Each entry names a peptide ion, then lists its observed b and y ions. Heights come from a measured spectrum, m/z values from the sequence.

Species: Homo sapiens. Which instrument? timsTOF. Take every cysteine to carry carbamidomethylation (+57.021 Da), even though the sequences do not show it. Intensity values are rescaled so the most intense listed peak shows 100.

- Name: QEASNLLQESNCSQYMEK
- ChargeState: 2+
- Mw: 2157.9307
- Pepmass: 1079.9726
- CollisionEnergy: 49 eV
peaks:
258.108	100 = b2
276.155	59 = y2
329.146	34 = b3
407.196	33 = y3
530.221	60 = b5
570.259	44 = y4
643.305	47 = b6
698.318	38 = y5
756.389	55 = b7
785.350	83 = y6
884.447	46 = b8
945.380	26 = y7
1013.490	94 = b9
1059.423	44 = y8
1146.455	43 = y9
1275.498	27 = y10
1403.557	56 = y11

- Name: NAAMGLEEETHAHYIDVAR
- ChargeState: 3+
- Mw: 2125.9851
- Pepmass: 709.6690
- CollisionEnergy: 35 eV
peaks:
345.224	56 = y3
437.233	58 = y7 2+
573.336	41 = y5
656.326	61 = y11 2+
687.313	42 = b7
720.847	100 = y12 2+
736.399	35 = y6
785.368	41 = y13 2+
841.910	37 = y14 2+
870.421	60 = y15 2+
873.458	15 = y7
935.941	43 = y16 2+
944.495	41 = y8
971.460	93 = y17 2+
1006.978	41 = y18 2+
1081.554	33 = y9

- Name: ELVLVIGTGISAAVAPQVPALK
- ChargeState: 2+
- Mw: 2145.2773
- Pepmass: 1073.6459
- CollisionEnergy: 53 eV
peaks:
342.202	100 = b3
428.287	52 = y4
455.286	39 = b4
554.355	18 = b5
667.439	78 = b6
724.460	46 = b7
752.466	22 = y7
823.504	49 = y8
825.508	62 = b8
882.529	44 = b9
1064.646	24 = y11
1264.762	51 = y13

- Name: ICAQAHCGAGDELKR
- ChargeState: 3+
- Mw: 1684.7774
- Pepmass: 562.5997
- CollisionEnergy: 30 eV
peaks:
274.122	46 = b2
345.159	76 = b3
416.298	60 = y3
545.341	40 = y4
571.772	86 = y10 2+
607.291	55 = y11 2+
660.367	10 = y5
671.320	84 = y12 2+
706.839	100 = y13 2+
717.389	67 = y6
786.854	79 = y14 2+
788.426	50 = y7
845.448	47 = y8
1005.478	75 = y9
1142.537	27 = y10
1270.494	10 = b12

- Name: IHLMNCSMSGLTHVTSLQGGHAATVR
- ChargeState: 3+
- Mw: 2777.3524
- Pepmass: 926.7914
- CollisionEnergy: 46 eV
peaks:
364.234	28 = b3
609.318	90 = b5
711.390	100 = y7
768.411	52 = y8
896.470	26 = y9
1197.633	70 = y12

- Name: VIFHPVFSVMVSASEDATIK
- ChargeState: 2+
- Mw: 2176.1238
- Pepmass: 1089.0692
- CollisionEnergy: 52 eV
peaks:
432.282	50 = y4
497.287	40 = b4
693.408	29 = b6
763.383	53 = y7
840.477	86 = b7
921.452	100 = y9
927.509	64 = b8
1157.618	71 = b10
1256.686	64 = b11

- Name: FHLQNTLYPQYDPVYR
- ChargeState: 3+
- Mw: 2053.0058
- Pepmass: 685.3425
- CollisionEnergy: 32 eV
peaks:
285.135	44 = b2
338.182	48 = y2
398.219	43 = b3
437.251	45 = y3
519.256	93 = y8 2+
526.277	25 = b4
534.303	54 = y4
600.788	100 = y9 2+
640.320	20 = b5
649.330	30 = y5
741.368	23 = b6
812.394	46 = y6
828.904	33 = y13 2+
854.452	21 = b7
940.452	35 = y7
940.454	23 = b15 2+
1017.515	30 = b8
1037.505	71 = y8
1200.568	37 = y9
1242.627	14 = b10

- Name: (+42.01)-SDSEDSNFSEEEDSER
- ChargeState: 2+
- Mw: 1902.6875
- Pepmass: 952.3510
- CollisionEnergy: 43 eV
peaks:
332.109	41 = b3
461.151	35 = b4
506.221	47 = y4
576.178	100 = b5
635.263	47 = y5
663.210	47 = b6
764.306	41 = y6
777.253	52 = b7
893.348	33 = y7
924.322	71 = b8
980.380	94 = y8
1011.354	44 = b9
1127.449	45 = y9
1241.492	40 = y10
1443.551	25 = y12
1572.593	32 = y13

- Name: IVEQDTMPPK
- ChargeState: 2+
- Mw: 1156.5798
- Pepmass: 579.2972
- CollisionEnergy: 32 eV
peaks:
244.166	84 = y2
341.218	100 = y3
342.202	75 = b3
573.307	26 = y5
585.288	69 = b5
686.336	63 = b6
816.392	8 = y7
914.429	17 = b8
945.435	41 = y8
1044.503	52 = y9

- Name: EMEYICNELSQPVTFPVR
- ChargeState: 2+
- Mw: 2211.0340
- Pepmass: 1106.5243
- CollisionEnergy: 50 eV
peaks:
371.240	87 = y3
815.477	45 = y7
943.536	49 = y8
1030.568	35 = y9
1397.571	100 = b11